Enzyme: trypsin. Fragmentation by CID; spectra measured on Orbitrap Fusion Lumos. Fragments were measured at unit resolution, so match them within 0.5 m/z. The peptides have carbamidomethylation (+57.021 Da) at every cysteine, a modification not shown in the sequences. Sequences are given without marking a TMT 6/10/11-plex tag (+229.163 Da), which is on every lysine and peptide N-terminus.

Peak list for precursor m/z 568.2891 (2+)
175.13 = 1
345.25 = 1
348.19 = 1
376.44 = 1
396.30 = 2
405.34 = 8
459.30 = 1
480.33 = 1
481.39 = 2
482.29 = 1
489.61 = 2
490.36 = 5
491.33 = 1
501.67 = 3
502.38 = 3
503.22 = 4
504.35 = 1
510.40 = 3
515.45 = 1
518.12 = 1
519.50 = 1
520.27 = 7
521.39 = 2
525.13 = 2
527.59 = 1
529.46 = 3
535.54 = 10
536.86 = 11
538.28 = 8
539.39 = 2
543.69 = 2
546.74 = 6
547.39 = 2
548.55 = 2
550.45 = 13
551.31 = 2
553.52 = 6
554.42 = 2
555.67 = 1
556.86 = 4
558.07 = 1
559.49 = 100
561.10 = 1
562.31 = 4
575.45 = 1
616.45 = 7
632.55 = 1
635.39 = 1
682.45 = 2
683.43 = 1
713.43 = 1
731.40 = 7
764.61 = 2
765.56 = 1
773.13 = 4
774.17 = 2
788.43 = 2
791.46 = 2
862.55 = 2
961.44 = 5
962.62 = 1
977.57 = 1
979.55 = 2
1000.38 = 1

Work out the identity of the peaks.
405.34 [y3], 520.27 [y4], 396.30 [y6(2+)], 616.45 [b3], 731.40 [b4], 961.44 [b6], 502.38 [y4-H2O], 503.22 [y4-NH3], 559.49 [prec-H2O(2+)], 504.35 [y4-NH3 iso1], 521.39 [y4 iso1], 962.62 [b6 iso1]

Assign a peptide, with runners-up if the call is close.
  DRDDMVR (prob. 95%)

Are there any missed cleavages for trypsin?
1, located after R2.

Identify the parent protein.
Plasma membrane calcium-transporting ATPase 3 (ATP2B3, Q16720), residues 626 to 632 (other genes whose proteins hold it: 1).

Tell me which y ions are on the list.
y3, y4 and y6.